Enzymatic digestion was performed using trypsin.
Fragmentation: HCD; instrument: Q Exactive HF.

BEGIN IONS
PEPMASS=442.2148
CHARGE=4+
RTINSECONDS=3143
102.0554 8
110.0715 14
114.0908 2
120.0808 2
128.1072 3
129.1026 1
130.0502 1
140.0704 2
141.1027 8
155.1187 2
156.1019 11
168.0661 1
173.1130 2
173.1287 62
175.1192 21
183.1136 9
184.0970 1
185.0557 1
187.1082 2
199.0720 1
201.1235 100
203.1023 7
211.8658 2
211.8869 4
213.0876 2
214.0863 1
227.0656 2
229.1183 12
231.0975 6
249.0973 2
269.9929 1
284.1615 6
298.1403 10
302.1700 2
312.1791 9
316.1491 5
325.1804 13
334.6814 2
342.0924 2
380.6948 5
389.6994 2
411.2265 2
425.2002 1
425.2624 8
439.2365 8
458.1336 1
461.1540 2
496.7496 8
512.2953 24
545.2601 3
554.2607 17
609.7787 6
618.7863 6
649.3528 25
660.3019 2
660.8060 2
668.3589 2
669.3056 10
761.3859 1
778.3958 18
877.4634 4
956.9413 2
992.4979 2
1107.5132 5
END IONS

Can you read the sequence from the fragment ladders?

The 4+ precursor ion, m/z 442.2148, has neutral mass 1764.830 Da.

y ions: C-terminus first, starting mass water plus a proton (19.018):
y1 175.1192: +156.1014 = R
y2 312.1791: +137.0599 = H
y3 425.2624: +113.0833 = L/I
y4 512.2953: +87.0329 = S
y5 649.3528: +137.0575 = H
y6 778.3958: +129.0430 = E
y7 877.4634: +99.0676 = V
y8 992.4979: +115.0345 = D
y9 1107.5132: +115.0153 = D
The last y ion falls 658.32 short of MH+, which corresponds to an unresolved gap

From a start of one proton (1.007), the b ions read from the N-terminal end:
b2 229.1183: +228.1110 = a mass that would fit D + L/I, or E + V, or M + P
b3 316.1491: +87.0308 = S

b 316.1491 plus y 1107.5132 differs from the neutral mass plus two protons by 343.18 = an unresolved gap

Partial sequence: [228.1110]S[343.18]DDVEHSLHR. Each L may be isoleucine.

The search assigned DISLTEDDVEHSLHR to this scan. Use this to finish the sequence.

The gap of 228.1110 is DI, calculated 228.111.
The gap of 343.18 is LTE, calculated 343.174.
The peptide's calculated mass is 1764.828 Da.

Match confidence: very high
Marked peaks:
175.1192,y1
312.1791,y2
425.2624,y3
512.2953,y4
649.3528,y5
325.1804,y5^2
778.3958,y6
389.6994,y6^2
877.4634,y7
439.2365,y7^2
992.4979,y8
496.7496,y8^2
1107.5132,y9
554.2607,y9^2
618.7863,y10^2
669.3056,y11^2
229.1183,b2
316.1491,b3
380.6948,y6-H2O^2
545.2601,y9-H2O^2
609.7787,y10-H2O^2
660.3019,y11-H2O^2
298.1403,b3-H2O
411.2265,b4-H2O
201.1235,a2
203.1023,int(TE-CO)
213.0876,int(TE-H2O)
231.0975,int(TE)
284.1615,int(SLT-H2O)
302.1700,int(SLT)
461.1540,int(TEDD)
102.0554,immonium E
110.0715,immonium H
660.8060,y11-H2O^2+i